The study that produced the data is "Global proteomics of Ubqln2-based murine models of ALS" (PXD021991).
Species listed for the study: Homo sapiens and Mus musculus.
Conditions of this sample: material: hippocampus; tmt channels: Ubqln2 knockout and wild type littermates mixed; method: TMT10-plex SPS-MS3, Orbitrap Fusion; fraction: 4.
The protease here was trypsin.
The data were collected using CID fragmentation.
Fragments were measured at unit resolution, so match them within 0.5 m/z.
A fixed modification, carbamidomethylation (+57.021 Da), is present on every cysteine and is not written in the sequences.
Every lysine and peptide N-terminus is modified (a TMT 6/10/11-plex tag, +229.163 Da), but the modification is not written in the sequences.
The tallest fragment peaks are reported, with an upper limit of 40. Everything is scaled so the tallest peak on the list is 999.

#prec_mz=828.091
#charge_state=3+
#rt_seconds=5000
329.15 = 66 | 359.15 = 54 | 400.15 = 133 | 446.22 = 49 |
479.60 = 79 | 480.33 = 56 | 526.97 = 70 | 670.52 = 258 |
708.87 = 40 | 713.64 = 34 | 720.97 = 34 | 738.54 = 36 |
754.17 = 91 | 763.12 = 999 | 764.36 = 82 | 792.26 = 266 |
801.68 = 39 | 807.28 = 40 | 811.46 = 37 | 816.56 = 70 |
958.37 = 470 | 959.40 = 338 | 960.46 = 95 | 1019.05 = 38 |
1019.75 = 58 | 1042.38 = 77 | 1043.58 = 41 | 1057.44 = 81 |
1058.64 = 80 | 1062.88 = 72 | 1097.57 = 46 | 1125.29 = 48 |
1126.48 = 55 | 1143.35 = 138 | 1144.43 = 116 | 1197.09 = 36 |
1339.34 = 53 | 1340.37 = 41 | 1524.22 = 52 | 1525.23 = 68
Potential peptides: {"VAPGPSSGCTPGQVPGSSALSSPR": "good"}
PTMs: only the fixed ones; Matched intensity: 75%; Bonds covered: 9 of 23; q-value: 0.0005; Taxon: Mus musculus; Residues whose order the peaks leave open: P3-C9, P11-Q13, G16-L20, S22-R24
Fragment annotation: b1 at 329.15, b2 at 400.15, y4 at 446.22, y10++ at 479.60, y14++ at 670.52, y15++ at 720.97, b14-H2O++ or b14-NH3++ at 754.17, b14++ at 763.12, y16-NH3++ or y16-H2O++ at 792.26, b7-H2O at 807.28, b15++ at 811.46, y10 at 958.37, y10 iso1 at 959.40, b20++ at 1019.05, b9 at 1042.38, y11 at 1057.44, b21++ at 1062.88, b10 at 1143.35, b10 iso1 at 1144.43